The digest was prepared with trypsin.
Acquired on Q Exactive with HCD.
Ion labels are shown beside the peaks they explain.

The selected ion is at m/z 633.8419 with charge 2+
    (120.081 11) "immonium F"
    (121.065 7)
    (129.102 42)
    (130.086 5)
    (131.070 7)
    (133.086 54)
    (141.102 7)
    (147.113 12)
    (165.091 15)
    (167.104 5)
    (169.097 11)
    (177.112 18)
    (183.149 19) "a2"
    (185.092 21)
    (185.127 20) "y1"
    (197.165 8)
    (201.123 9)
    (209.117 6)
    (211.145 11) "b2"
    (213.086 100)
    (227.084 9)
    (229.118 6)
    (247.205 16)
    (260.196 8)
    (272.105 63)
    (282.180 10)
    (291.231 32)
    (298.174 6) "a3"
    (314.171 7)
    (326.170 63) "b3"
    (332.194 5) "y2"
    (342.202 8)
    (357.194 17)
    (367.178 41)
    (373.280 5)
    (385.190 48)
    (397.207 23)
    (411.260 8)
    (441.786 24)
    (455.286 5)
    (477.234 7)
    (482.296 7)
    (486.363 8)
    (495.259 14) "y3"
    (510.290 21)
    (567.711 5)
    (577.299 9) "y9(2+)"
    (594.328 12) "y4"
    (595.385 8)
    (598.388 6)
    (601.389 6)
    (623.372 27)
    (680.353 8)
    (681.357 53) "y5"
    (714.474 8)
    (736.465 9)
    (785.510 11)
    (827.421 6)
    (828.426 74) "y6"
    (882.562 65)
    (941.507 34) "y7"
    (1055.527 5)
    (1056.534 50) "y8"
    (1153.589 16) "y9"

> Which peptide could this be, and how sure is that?
1) LPDIFSVYFR[+10.0083], 0.99

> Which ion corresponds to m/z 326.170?
The ion b3 gives the peak at m/z 326.170; it corresponds to the first 3 residues (LPD), charge 1+.

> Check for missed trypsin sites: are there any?
Zero missed sites.

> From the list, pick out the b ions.
b2 and b3.